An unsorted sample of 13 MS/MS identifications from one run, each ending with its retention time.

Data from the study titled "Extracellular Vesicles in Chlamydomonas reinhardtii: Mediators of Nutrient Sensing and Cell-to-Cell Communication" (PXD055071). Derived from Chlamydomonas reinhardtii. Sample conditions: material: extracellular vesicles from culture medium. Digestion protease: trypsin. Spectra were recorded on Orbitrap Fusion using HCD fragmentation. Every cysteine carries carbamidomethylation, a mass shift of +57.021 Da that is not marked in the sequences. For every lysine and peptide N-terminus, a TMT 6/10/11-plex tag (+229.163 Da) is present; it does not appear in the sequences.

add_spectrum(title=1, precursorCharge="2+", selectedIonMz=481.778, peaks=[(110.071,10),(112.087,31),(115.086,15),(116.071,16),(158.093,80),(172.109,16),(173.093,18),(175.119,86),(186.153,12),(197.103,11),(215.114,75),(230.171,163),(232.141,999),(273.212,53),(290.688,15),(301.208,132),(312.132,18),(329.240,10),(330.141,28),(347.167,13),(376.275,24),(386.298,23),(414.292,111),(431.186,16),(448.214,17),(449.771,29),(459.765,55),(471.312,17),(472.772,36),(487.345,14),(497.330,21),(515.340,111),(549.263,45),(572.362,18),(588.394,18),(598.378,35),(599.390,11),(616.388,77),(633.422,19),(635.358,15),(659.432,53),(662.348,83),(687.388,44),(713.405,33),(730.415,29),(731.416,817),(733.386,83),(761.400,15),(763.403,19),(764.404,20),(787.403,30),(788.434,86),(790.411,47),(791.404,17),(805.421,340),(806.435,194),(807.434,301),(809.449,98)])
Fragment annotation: y1 = 175.12 | y2 = 232.14 | y3 = 347.17 | y4 = 448.21 | y5 = 549.26 | y6 = 662.35 | b1 = 301.21 | b2 = 414.29 | b3 = 515.34 | b4 = 616.39 | b5 = 731.42 | b6 = 788.43 | y1-NH3 = 158.09 | y2-NH3 = 215.11 | y3-NH3 = 330.14 | y4-NH3 = 431.19 | b3-H2O = 497.33 | b4-H2O = 598.38 | b5-H2O = 713.41 | a1 = 273.21 | a2 = 386.30 | a3 = 487.35 | a4 = 588.39 | p-H2O²⁺ = 472.77 | immonium R-NH3 = 112.09 | whole tag = 230.17
Likeliest peptide: ALTTDGR (99%)
tR = 7.9 min

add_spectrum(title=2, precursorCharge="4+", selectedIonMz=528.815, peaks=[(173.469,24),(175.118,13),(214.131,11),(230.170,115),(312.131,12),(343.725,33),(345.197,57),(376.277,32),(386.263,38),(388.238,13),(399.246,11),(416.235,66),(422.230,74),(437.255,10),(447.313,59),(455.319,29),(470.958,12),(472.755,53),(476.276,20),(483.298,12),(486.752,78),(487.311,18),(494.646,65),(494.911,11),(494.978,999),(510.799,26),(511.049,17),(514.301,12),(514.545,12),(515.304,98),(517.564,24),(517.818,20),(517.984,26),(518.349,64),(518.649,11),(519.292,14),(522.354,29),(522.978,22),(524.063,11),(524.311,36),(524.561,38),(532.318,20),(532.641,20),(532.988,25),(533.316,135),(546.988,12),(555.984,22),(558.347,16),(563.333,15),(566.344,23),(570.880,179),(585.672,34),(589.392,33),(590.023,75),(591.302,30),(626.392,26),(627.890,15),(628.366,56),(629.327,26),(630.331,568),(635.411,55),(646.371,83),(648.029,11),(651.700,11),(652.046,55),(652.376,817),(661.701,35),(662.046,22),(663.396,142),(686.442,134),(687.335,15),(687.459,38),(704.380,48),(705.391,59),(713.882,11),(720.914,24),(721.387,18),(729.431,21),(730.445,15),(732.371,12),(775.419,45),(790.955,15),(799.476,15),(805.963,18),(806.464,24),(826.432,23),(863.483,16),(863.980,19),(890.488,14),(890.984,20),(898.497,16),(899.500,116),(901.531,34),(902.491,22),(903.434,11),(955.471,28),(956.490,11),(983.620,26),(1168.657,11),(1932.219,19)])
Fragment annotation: y1 = 376.28 | y2 = 447.31 | y3 = 518.35 | y4 = 589.39 | y5 = 686.44 | y5²⁺ = 343.73 | y6²⁺ = 522.35 | y7²⁺ = 570.88 | y10³⁺ = 494.98 | y11²⁺ = 799.48 | y11³⁺ = 533.32 | y12³⁺ = 566.34 | y13³⁺ = 590.02 | b1 = 345.20 | b2 = 416.24 | b3 = 515.30 | b4 = 630.33 | b6²⁺ = 422.23 | b7²⁺ = 486.75 | b9³⁺ = 476.28 | b12³⁺ = 555.98 | y8-H2O²⁺ = 626.39 | b6-NH3 = 826.43 | b7-NH3 = 955.47 | b9-NH3²⁺ = 705.39 | a2 = 388.24 | a3 = 487.31 | p-H2O⁴⁺ = 524.31 | p-NH3⁴⁺ = 524.56 | int. GR = 214.13 | int. PK = 455.32 | whole tag = 230.17
Likeliest peptide: DAVN[Deamidated]GREPKPAAAK (99%)
tR = 10.9 min

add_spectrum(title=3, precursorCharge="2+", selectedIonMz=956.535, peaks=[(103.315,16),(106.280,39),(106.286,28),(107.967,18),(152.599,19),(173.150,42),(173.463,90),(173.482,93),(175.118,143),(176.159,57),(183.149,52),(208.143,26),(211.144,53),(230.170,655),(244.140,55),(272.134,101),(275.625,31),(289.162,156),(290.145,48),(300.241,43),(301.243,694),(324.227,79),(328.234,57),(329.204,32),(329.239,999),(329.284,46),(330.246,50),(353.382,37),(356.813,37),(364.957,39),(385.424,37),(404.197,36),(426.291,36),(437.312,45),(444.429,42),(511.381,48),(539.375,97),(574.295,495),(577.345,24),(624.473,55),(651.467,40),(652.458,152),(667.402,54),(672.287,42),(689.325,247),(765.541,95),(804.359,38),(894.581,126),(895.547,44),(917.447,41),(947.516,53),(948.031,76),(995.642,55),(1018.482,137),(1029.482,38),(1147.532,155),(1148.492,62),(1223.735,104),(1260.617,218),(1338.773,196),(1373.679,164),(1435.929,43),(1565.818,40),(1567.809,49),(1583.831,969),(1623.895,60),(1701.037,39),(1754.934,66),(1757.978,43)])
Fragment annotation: y1 = 175.12 | y2 = 289.16 | y5 = 574.30 | y6 = 689.33 | y7 = 804.36 | y8 = 917.45 | y9 = 1018.48 | y10 = 1147.53 | y11 = 1260.62 | y12 = 1373.68 | y14 = 1583.83 | b1 = 329.24 | b2 = 426.29 | b3 = 539.38 | b4 = 652.46 | b5 = 765.54 | b6 = 894.58 | b7 = 995.64 | b9 = 1223.74 | b10 = 1338.77 | b13 = 1623.90 | y2-NH3 = 272.13 | y6-NH3 = 672.29 | y14-H2O = 1565.82 | a1 = 301.24 | a3 = 511.38 | p-H2O²⁺ = 947.52 | p-NH3²⁺ = 948.03 | int. PI-CO = 183.15 | int. PI = 211.14 | int. PIL = 324.23 | int. PILL = 437.31 | int. PILLET = 667.40 | whole tag = 230.17
Likeliest peptide: VPILLETIDDLGN[Deamidated]NR (98%)
tR = 37.4 min

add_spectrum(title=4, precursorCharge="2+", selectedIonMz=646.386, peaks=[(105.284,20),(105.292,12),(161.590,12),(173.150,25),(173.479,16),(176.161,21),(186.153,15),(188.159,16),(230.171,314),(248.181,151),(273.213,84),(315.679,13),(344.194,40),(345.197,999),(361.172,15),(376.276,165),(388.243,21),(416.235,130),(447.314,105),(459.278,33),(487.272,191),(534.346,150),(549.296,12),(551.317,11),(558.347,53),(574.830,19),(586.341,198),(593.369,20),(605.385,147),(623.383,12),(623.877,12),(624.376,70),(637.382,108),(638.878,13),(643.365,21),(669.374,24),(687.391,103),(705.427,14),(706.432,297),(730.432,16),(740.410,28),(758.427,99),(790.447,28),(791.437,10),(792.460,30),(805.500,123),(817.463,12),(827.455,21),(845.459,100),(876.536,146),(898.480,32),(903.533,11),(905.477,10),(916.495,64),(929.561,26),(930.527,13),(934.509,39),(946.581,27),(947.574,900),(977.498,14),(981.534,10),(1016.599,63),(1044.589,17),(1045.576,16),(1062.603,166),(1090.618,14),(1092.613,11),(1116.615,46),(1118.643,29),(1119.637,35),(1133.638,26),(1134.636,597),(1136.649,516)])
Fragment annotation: y1 = 376.28 | y2 = 447.31 | y3 = 534.35 | y4 = 605.39 | y5 = 706.43 | y6 = 805.50 | y7 = 876.54 | y8 = 947.57 | b1 = 345.20 | b2 = 416.24 | b3 = 487.27 | b4 = 586.34 | b5 = 687.39 | b6 = 758.43 | b7 = 845.46 | b8 = 916.50 | y8-H2O = 929.56 | b5-H2O = 669.37 | b6-H2O = 740.41 | b7-H2O = 827.46 | b8-H2O = 898.48 | a2 = 388.24 | a3 = 459.28 | a4 = 558.35 | a6 = 730.43 | a7 = 817.46 | p-H2O²⁺ = 637.38 | whole tag = 230.17
Likeliest peptide: N[Deamidated]AAVTASAK (99%)
tR = 10.6 min

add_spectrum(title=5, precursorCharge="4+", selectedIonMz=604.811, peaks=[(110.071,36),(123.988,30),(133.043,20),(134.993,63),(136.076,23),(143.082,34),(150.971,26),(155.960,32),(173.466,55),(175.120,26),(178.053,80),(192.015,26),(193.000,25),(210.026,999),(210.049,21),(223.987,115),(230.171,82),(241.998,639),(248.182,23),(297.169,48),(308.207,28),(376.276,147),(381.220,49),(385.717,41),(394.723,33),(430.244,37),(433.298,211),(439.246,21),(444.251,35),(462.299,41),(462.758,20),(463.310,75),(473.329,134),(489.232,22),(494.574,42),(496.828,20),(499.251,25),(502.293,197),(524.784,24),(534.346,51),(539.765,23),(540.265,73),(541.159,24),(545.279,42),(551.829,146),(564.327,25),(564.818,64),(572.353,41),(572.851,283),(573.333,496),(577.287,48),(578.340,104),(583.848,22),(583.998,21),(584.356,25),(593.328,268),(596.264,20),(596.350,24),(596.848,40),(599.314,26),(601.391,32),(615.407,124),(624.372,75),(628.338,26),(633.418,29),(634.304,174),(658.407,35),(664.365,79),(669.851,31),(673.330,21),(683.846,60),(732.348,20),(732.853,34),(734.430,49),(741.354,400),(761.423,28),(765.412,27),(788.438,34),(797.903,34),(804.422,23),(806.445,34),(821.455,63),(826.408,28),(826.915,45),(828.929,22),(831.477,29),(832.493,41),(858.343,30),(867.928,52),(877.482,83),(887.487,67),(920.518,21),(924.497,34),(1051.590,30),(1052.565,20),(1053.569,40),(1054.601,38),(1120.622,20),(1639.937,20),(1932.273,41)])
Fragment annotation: y1 = 376.28 | y2 = 433.30 | y3 = 593.33 | y3²⁺ = 297.17 | y4 = 664.37 | y5 = 765.41 | b4 = 624.37 | b5 = 761.42 | b5²⁺ = 381.22 | b6 = 924.50 | b9²⁺ = 577.29 | b10²⁺ = 634.30 | b11²⁺ = 683.85 | b12²⁺ = 741.35 | b12³⁺ = 494.57 | b13²⁺ = 797.90 | b14²⁺ = 826.41 | y6-H2O = 804.42 | b12-H2O²⁺ = 732.35 | b12-NH3²⁺ = 732.85 | b15-H2O²⁺ = 867.93 | immonium H = 110.07 | immonium C(cam) = 133.04 | immonium Y = 136.08 | whole tag = 230.17 | b14²⁺ M+1 = 826.92
Likeliest peptide: TGVHHYGGN[Deamidated]NVDLGTACGK (85%) or TGVHHYGGNN[Deamidated]VDLGTACGK (5%)
tR = 12.9 min

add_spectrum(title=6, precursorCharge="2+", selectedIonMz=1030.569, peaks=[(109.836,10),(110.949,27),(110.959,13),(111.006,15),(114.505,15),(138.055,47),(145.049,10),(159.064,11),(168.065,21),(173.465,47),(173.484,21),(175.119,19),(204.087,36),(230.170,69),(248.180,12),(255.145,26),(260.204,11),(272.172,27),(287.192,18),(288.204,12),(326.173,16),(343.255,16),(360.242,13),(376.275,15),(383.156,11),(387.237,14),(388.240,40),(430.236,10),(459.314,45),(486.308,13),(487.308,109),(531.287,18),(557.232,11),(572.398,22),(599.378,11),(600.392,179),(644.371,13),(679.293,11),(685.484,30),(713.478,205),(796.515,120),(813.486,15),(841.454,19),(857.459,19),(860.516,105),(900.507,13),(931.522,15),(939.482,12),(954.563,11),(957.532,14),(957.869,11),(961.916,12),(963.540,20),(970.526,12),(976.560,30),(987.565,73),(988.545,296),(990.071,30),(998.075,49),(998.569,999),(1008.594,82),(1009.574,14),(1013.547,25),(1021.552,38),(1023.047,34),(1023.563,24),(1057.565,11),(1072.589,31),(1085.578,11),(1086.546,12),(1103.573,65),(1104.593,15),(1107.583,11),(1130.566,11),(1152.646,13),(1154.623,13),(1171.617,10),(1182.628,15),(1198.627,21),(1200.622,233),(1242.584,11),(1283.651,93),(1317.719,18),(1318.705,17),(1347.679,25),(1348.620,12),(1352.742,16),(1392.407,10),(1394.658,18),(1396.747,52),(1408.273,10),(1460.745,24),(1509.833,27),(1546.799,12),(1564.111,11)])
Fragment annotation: y1 = 175.12 | y2 = 272.17 | y4 = 430.24 | y5 = 531.29 | y6 = 644.37 | y9 = 931.52 | y10 = 988.55 | y11 = 1103.57 | y12 = 1200.62 | y14 = 1460.75 | b1 = 287.19 | b2 = 388.24 | b3 = 487.31 | b4 = 600.39 | b5 = 713.48 | b6 = 860.52 | b8 = 1072.59 | y2-NH3 = 255.15 | y10-H2O = 970.53 | y11-NH3 = 1086.55 | y14-CH4SO = 1396.75 | y15-CH4SO = 1509.83 | b6-CH4SO = 796.52 | b8-CH4SO = 1008.59 | b10-CH4SO = 1152.65 | b10-H2O = 1198.63 | a2 = 360.24 | a3 = 459.31 | a4 = 572.40 | a5 = 685.48 | p-CH4SO²⁺ = 998.57 | p-H2O²⁺ = 1021.55 | whole tag = 230.17
Likeliest peptide: GTVLLM[Oxidation]PN[Deamidated]GSSIITSAPR (99%)
tR = 27.1 min

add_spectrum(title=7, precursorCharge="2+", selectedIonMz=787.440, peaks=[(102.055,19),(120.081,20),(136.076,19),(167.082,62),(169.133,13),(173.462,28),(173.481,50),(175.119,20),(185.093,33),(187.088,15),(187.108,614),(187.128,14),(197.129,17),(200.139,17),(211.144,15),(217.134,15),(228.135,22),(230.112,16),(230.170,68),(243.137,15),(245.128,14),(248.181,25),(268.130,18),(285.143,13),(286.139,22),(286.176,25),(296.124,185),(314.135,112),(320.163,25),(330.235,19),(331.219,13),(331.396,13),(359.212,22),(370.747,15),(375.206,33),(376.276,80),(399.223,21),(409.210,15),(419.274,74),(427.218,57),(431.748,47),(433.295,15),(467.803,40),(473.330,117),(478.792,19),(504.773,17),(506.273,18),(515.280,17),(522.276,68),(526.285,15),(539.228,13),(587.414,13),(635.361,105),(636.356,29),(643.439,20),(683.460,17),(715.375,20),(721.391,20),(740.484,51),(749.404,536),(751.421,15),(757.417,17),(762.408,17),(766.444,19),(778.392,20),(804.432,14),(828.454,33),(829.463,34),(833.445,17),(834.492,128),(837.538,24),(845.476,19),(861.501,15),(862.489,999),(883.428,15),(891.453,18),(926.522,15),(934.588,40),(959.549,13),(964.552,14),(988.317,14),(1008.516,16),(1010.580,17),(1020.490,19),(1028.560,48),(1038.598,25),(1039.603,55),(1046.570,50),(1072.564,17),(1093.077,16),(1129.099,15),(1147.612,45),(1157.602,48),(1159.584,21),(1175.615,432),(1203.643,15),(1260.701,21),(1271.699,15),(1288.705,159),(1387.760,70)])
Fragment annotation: y2 = 187.11 | y3 = 286.18 | b1 = 359.21 | b2 = 522.28 | b3 = 635.36 | b4 = 749.40 | b5 = 862.49 | b6 = 959.55 | b7 = 1046.57 | b8 = 1175.62 | b9 = 1288.71 | b10 = 1387.76 | b7-H2O = 1028.56 | b8-H2O = 1157.60 | a1 = 331.22 | a5 = 834.49 | a9 = 1260.70 | int. PS-H2O = 167.08 | int. VP-CO = 169.13 | int. PS = 185.09 | int. VP = 197.13 | int. LN-CO = 200.14 | int. LP = 211.14 | int. LN = 228.14 | int. EI = 243.14 | int. PSE-H2O = 296.12 | int. PSE = 314.14 | int. LPSE = 427.22 | int. PSEIV = 526.29 | immonium E = 102.06 | immonium Y = 136.08 | whole tag = 230.17
Likeliest peptide: EYLNLPSEIVPA (99%)
tR = 33.3 min

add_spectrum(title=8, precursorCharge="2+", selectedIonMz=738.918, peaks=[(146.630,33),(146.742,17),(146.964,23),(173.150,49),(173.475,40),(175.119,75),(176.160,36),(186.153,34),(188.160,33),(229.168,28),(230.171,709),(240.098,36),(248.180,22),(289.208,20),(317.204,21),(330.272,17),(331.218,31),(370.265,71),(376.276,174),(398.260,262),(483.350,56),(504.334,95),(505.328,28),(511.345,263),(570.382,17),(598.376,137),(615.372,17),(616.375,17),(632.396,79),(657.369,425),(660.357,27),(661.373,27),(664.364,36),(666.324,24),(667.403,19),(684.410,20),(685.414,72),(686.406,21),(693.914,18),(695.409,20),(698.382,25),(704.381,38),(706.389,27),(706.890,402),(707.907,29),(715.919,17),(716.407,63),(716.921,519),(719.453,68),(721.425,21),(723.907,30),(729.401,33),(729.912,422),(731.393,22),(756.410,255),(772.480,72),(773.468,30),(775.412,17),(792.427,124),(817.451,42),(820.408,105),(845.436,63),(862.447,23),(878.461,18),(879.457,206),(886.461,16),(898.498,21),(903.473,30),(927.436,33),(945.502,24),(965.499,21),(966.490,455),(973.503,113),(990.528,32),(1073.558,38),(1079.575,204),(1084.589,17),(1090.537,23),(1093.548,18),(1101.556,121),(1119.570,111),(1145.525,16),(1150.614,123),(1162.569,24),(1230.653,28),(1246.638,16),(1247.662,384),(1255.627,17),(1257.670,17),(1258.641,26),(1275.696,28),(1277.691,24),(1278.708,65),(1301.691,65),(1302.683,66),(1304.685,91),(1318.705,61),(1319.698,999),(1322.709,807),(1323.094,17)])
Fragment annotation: y1 = 376.28 | y2 = 504.33 | y3 = 632.40 | y4 = 792.43 | y5 = 879.46 | y6 = 966.49 | y7 = 1079.58 | y8 = 1150.61 | b2 = 398.26 | b3 = 511.35 | b4 = 598.38 | b5 = 685.41 | b6 = 845.44 | b7 = 973.50 | b8 = 1101.56 | y3-NH3 = 615.37 | b5-H2O = 667.40 | a2 = 370.27 | a3 = 483.35 | a4 = 570.38 | a6 = 817.45 | a7 = 945.50 | a8 = 1073.56 | p-H2O²⁺ = 729.91 | whole tag = 230.17
Likeliest peptide: PALSSCQQK (99%)
tR = 12.0 min

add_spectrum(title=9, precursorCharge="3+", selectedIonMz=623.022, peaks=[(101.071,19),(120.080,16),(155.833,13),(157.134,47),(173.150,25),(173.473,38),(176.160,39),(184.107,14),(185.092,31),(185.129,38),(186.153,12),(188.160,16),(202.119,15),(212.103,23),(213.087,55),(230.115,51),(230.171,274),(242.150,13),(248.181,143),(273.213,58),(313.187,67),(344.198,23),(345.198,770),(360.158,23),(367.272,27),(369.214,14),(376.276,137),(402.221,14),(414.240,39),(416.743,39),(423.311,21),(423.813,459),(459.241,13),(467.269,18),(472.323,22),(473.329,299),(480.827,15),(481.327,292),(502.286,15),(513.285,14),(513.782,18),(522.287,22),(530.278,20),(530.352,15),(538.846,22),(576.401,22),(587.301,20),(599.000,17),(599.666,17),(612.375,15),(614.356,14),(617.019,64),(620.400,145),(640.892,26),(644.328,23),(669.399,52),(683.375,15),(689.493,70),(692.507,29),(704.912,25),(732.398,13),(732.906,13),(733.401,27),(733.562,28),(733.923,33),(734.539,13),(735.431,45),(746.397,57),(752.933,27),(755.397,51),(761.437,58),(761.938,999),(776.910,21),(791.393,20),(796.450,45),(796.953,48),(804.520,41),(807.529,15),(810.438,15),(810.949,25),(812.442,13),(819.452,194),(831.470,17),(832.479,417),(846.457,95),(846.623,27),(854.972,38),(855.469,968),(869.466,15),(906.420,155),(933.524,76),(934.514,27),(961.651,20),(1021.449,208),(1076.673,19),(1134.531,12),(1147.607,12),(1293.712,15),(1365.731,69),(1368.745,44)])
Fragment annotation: y1 = 376.28 | y2²⁺ = 367.27 | y3 = 846.62 | y3²⁺ = 423.81 | y4 = 961.65 | y4²⁺ = 481.33 | y5 = 1076.67 | y5²⁺ = 538.85 | y6²⁺ = 612.38 | y7²⁺ = 640.89 | y8²⁺ = 669.40 | y9²⁺ = 704.91 | y11²⁺ = 761.94 | b1 = 345.20 | b2 = 402.22 | b3 = 459.24 | b4 = 530.28 | b5 = 587.30 | b6 = 644.33 | b7 = 791.39 | b8 = 906.42 | b9 = 1021.45 | b10 = 1134.53 | b11²⁺ = 746.40 | y4-H2O²⁺ = 472.32 | y11-H2O²⁺ = 752.93 | a4 = 502.29 | p-H2O³⁺ = 617.02 | immonium F = 120.08 | whole tag = 230.17
Likeliest peptide: N[Deamidated]GGAGGFDDLKK (99%)
tR = 19.4 min

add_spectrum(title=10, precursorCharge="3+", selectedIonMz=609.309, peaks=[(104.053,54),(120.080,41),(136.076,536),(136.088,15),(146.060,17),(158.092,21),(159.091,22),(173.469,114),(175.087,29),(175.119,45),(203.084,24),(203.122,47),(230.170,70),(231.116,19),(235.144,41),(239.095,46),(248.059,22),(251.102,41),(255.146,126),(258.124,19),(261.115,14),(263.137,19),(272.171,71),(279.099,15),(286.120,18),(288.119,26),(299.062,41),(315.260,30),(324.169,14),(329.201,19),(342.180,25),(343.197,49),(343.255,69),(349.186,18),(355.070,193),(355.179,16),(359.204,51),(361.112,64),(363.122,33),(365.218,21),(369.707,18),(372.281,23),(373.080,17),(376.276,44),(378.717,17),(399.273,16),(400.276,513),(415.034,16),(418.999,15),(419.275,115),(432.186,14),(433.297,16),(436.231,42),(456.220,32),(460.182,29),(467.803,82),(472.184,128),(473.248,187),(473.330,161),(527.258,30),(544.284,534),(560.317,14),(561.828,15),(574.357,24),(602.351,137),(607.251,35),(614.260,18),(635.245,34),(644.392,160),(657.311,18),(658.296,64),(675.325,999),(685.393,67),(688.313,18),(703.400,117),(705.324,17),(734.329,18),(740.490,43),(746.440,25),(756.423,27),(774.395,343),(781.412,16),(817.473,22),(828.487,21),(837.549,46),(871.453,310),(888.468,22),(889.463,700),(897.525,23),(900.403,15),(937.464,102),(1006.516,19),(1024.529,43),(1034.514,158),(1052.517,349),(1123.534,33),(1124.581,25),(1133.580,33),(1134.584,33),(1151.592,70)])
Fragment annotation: y1 = 175.12 | y2 = 272.17 | y3 = 359.20 | y4 = 473.25 | y5 = 544.28 | y6 = 675.33 | y7 = 774.40 | y8 = 937.46 | b1 = 343.26 | b2 = 400.28 | b3 = 602.35 | b4 = 703.40 | b6 = 889.46 | b8 = 1151.59 | y1-NH3 = 158.09 | y2-NH3 = 255.15 | y3-NH3 = 342.18 | y4-NH3 = 456.22 | y5-NH3 = 527.26 | y6-H2O = 657.31 | y6-NH3 = 658.30 | b4-H2O = 685.39 | b5-H2O = 756.42 | b6-H2O = 871.45 | b7-H2O = 1034.51 | b8-H2O = 1133.58 | a1 = 315.26 | a2 = 372.28 | a3 = 574.36 | int. MA = 203.08 | int. VM-CO = 203.12 | int. VM = 231.12 | int. YV-CO = 235.14 | int. DY-CO = 251.10 | int. YV = 263.14 | int. DY = 279.10 | int. TAD = 288.12 | int. GW[Oxidation]TA = 432.19 | immonium M = 104.05 | immonium Y = 136.08 | immonium W = 159.09 | whole tag = 230.17 | b8-H2O M+1 = 1134.58
Likeliest peptide: LGW[Oxidation]TADYVMANSPR (90%)
tR = 26.0 min

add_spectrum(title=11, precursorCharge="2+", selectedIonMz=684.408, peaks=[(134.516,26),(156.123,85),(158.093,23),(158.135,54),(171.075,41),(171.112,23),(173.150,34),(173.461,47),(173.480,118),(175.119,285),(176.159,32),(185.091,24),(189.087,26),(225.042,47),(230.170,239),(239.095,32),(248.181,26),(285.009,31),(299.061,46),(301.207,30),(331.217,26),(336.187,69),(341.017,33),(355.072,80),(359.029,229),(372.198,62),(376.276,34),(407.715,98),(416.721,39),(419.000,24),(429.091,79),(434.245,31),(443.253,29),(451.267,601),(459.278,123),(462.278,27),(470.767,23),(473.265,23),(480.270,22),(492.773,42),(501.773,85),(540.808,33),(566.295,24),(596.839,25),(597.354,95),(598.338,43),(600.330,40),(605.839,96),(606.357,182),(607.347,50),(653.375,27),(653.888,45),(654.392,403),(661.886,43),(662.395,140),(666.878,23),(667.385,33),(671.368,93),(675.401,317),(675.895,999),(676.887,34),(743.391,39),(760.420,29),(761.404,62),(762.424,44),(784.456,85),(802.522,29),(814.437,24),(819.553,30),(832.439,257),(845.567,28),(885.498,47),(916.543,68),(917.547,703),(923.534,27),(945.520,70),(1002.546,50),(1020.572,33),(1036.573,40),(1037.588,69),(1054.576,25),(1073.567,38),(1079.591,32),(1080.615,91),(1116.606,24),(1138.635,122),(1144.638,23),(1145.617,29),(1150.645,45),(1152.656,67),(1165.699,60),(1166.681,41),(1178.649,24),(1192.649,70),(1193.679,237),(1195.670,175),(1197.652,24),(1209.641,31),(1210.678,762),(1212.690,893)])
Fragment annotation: y1 = 175.12 | y3 = 451.27 | y4 = 566.30 | y5²⁺ = 462.28 | y6 = 1037.59 | b1 = 331.22 | b3 = 802.52 | b4 = 917.55 | b4²⁺ = 459.28 | b5 = 1080.62 | b5²⁺ = 540.81 | b6 = 1193.68 | b6²⁺ = 597.35 | y1-NH3 = 158.09 | y3-NH3 = 434.25 | y6-NH3 = 1020.57 | a6 = 1165.70 | p-H2O²⁺ = 675.40 | p-NH3²⁺ = 675.90 | whole tag = 230.17
Likeliest peptide: TNKDYLR (98%)
tR = 10.8 min

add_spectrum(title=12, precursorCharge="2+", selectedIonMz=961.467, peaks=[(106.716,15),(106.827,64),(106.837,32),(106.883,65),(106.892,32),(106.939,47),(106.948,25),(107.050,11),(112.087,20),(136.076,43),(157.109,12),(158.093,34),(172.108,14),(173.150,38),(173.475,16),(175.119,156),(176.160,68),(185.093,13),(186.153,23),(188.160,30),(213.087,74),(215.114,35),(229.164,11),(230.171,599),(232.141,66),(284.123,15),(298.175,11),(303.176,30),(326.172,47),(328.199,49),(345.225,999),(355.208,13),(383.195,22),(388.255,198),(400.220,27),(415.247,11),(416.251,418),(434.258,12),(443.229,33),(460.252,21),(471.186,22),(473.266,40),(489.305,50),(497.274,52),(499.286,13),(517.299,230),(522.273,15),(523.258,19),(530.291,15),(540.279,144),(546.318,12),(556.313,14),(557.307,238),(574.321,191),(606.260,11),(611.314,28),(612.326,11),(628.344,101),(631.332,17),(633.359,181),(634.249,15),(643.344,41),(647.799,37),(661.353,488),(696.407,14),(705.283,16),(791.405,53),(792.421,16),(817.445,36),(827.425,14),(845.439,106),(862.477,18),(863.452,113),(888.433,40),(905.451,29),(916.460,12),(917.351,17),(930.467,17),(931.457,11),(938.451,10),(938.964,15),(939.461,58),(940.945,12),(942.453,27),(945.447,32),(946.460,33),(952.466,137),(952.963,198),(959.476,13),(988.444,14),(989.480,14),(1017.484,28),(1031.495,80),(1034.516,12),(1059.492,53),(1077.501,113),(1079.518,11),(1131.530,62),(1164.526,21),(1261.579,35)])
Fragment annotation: y1 = 175.12 | y2 = 232.14 | y3 = 345.23 | y4 = 460.25 | y5 = 557.31 | y6 = 628.34 | y7 = 791.41 | y8 = 905.45 | y10 = 1077.50 | y11 = 1164.53 | y12 = 1261.58 | b1 = 416.25 | b2 = 517.30 | b3 = 574.32 | b4 = 661.35 | b6 = 845.44 | b8 = 1017.48 | b9 = 1131.53 | y1-H2O = 157.11 | y1-NH3 = 158.09 | y2-NH3 = 215.11 | y3-NH3 = 328.20 | y4-NH3 = 443.23 | y5-NH3 = 540.28 | y6-NH3 = 611.31 | y9-NH3 = 945.45 | y10-H2O = 1059.49 | b2-H2O = 499.29 | b3-H2O = 556.31 | b4-H2O = 643.34 | b6-H2O = 827.43 | b7-H2O = 942.45 | a1 = 388.26 | a2 = 489.31 | a4 = 633.36 | a6 = 817.45 | p-H2O²⁺ = 952.47 | p-NH3²⁺ = 952.96 | int. SP = 185.09 | int. PD = 213.09 | int. APD = 284.12 | int. PDL = 326.17 | int. PDLG = 383.20 | int. PSN[Deamidated]GN = 471.19 | int. PSN[Deamidated]GNY = 634.25 | immonium R-NH3 = 112.09 | immonium Y = 136.08 | whole tag = 230.17
Likeliest peptide: WTGSPSN[Deamidated]GNYAPDLGR (90%)
tR = 20.4 min

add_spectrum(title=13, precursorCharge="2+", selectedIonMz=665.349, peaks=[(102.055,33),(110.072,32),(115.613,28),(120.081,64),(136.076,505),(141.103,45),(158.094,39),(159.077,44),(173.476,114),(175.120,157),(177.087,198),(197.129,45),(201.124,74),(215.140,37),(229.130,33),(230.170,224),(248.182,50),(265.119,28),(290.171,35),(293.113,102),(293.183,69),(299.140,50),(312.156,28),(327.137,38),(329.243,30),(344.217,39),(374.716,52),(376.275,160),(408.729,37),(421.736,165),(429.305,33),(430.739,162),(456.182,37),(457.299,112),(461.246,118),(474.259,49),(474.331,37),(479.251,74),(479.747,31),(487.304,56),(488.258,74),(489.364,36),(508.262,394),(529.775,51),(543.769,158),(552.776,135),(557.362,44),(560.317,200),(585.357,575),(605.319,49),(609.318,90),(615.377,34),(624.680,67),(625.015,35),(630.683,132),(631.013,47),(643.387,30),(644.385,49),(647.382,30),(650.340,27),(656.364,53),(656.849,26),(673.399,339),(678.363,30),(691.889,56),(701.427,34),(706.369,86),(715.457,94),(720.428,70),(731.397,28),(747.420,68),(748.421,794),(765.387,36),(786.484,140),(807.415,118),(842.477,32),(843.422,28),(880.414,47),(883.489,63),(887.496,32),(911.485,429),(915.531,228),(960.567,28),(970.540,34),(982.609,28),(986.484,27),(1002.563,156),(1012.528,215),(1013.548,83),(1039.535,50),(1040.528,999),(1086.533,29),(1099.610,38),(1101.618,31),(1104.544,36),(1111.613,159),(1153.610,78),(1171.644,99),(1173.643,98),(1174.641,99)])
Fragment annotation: y2 = 177.09 | y3 = 290.17 | y8 = 986.48 | b1 = 344.22 | b2 = 457.30 | b3 = 585.36 | b4 = 748.42 | b5 = 911.49 | b6 = 1040.53 | b7 = 1153.61 | y2-H2O = 159.08 | b4-NH3 = 731.40 | a2 = 429.31 | a3 = 557.36 | a4 = 720.43 | a5 = 883.49 | a6 = 1012.53 | immonium E = 102.06 | immonium Y = 136.08 | whole tag = 230.17
Likeliest peptide: NLQYYEISA (99%)
tR = 24.5 min